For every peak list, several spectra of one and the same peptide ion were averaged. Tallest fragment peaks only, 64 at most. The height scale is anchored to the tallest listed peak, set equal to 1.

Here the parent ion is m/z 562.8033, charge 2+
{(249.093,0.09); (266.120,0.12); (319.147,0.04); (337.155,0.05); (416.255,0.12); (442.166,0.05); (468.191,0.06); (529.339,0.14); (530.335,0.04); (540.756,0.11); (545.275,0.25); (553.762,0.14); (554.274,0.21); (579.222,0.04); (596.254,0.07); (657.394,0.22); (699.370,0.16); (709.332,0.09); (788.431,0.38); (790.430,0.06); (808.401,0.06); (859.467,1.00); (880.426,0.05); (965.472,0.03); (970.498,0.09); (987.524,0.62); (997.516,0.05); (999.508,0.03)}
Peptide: HQAMQIVAAR (very strong, 99%)
PTMs: none; Calculated mass: 1123.5920 Da
Interpreted peaks:
b2-NH3: 249.093
b2: 266.120
b3-H2O: 319.147
b3: 337.155
y4: 416.255
b4: 468.191
y5: 529.339
y5 isotope: 530.335
p-NH3^2+: 554.274
b5-NH3: 579.222
b5: 596.254
y6: 657.394
b6: 709.332
y7: 788.431
b7: 808.401
y8: 859.467
y9-NH3: 970.498
y9: 987.524

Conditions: Sample: Zea mays. Tandem mass spectra were obtained by CID.